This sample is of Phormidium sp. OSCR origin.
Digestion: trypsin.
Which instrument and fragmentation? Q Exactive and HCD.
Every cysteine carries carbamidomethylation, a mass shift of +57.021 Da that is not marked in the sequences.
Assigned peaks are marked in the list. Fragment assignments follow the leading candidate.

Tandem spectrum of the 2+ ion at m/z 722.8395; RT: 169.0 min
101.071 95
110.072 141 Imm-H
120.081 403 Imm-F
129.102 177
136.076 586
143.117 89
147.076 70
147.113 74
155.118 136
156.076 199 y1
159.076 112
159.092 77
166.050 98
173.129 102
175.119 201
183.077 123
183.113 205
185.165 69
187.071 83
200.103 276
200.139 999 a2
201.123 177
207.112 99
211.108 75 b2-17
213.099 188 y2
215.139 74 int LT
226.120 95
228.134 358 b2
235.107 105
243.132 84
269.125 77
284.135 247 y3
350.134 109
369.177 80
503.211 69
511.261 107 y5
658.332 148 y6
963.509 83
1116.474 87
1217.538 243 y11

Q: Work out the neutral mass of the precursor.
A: Result 1443.664 Da; calc: (m/z − 1.00728) × 2.

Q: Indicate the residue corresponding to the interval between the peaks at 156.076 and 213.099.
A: The step is 57.023; glycine (G) has residue mass 57.021 and matches it.

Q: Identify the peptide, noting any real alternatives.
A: NLTDDDLFNIAGH, secure

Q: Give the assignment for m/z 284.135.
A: The identity of the m/z 284.135 peak is y3: the last 3 residues (AGH), charge 1+.

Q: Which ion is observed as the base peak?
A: The peak at m/z 200.139 is the ion a2, which here means the first 2 residues (NL), charge 1+, minus CO.

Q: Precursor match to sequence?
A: With a calculated m/z of 722.8388, the error comes to +1.0 ppm.